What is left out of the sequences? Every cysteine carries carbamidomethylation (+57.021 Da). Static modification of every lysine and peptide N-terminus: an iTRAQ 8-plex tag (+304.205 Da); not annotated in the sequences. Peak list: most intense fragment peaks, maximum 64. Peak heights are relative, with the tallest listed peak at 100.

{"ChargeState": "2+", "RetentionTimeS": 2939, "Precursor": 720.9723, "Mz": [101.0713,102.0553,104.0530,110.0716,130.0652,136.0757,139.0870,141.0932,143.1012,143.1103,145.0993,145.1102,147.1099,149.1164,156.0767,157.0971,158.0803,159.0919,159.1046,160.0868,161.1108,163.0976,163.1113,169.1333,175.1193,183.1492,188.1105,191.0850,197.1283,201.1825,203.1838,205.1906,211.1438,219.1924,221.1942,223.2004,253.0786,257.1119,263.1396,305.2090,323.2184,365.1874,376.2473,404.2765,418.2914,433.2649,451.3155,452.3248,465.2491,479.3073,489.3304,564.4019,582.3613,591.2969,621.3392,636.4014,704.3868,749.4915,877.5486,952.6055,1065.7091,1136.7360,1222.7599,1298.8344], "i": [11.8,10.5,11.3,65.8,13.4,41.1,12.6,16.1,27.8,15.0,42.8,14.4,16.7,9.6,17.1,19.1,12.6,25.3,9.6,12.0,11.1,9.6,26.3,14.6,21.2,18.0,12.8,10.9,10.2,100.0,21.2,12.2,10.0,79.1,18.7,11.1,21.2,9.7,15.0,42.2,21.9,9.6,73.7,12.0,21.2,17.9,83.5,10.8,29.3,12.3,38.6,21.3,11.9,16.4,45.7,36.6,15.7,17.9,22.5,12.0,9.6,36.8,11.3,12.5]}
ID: ALFLQLK
Conf.: 99%
Not ruled out: nothing close
Cleavages seen: 6 of 6
Source protein: Transmembrane protein (C7M84_021596, A0A423U8F2)
Species: Penaeus vannamei
Identified fragments:
* 101.07 = imm Q
* 376.25 = b1+
* 451.32 = y1+
* 489.33 = b2+
* 564.40 = y2+
* 636.40 = b3+
* 749.49 = b4+
* 877.55 = b5+
* 952.61 = y5+
* 1065.71 = y6+

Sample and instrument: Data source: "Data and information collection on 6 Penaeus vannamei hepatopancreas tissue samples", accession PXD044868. In terms of species, the sample is from Penaeus vannamei. Experimental condition: material: hepatopancreas; treatment: white spot syndrome virus infection; time: 12 h post infection. enzyme=trypsin. The spectra were recorded on Q Exactive HF.